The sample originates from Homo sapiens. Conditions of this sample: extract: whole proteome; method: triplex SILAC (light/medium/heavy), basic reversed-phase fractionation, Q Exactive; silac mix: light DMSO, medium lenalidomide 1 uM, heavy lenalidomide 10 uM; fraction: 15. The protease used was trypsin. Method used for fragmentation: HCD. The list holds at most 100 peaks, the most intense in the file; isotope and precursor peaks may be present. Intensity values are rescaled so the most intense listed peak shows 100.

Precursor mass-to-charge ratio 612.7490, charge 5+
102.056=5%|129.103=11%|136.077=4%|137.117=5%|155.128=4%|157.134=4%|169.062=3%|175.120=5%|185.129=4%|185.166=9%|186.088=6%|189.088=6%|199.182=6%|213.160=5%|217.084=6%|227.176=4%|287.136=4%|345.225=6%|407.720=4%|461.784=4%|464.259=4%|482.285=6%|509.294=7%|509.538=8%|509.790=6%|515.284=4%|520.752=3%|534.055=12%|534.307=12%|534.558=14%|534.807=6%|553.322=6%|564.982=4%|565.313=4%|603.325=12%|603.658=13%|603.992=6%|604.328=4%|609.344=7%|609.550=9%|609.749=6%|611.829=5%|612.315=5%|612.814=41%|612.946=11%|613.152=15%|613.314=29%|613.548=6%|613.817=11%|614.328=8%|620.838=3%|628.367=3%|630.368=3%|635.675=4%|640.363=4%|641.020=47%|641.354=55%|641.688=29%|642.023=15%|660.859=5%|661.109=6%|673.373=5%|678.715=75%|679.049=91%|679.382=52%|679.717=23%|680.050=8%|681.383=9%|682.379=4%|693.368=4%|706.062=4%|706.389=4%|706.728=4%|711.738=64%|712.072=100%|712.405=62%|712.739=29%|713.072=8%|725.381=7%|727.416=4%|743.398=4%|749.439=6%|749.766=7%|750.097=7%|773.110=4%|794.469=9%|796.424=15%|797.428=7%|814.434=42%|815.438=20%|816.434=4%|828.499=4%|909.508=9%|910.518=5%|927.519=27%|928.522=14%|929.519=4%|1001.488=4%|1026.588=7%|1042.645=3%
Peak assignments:
ion	m/z
y1 +R	175.120
y3 +GI	345.225
y4 +H	482.285
y5 +A	553.322
y6 +Q	681.383
y7 +L	794.469
y8²⁺ +K	461.784
y12²⁺	640.363
y15³⁺ +REQ	564.982
y16³⁺ +D	603.325
y17³⁺ +L	641.020
y18³⁺ +L	678.715
y19³⁺ +V	711.738
y20³⁺ +I	749.439
y21³⁺ +A	773.110
b6	628.367
b7 +D	743.398
b8 +A	814.434
b8²⁺	407.720
b9 +I	927.519
b9²⁺	464.259
b10 +V	1026.588
b2-H2O	169.062
b7-H2O	725.381
b8-H2O	796.424
b9-H2O	909.508
a1	102.056
precursor-NH3⁵⁺	609.344
int(AI-CO)	157.134
int(AI)	185.129
int(IV-CO)	185.166
int(QG)	186.088
int(TD-CO)	189.088
int(LL-CO)	199.182
int(IV)	213.160
int(TD)	217.084
int(LL)	227.176
y15³⁺ iso1	565.313
y16³⁺ iso1	603.658
y16³⁺ iso2	603.992
y16³⁺ iso3	604.328
precursor-NH3⁵⁺ iso1	609.550
precursor-NH3⁵⁺ iso2	609.749
y17³⁺ iso1	641.354
y17³⁺ iso2	641.688
y17³⁺ iso3	642.023
y18³⁺ iso1	679.049
y18³⁺ iso2	679.382
y18³⁺ iso3	679.717
y19³⁺ iso1	712.072
y19³⁺ iso2	712.405
y19³⁺ iso3	712.739
b8-H2O iso1	797.428
b8 iso1	815.438
b9-H2O iso1	910.518
b9 iso1	928.522
b9 iso2	929.519
Likeliest peptide: EGLKVTDAIVLLDREQGGKDKLQAHGIR [99%]
Modifications: none; Precursor error: +6.5 ppm; Share of listed intensity explained: 75%; Taxon: Homo sapiens; Order taken from the database: E1-T6, R14-Q16, G17-D20, G26-I27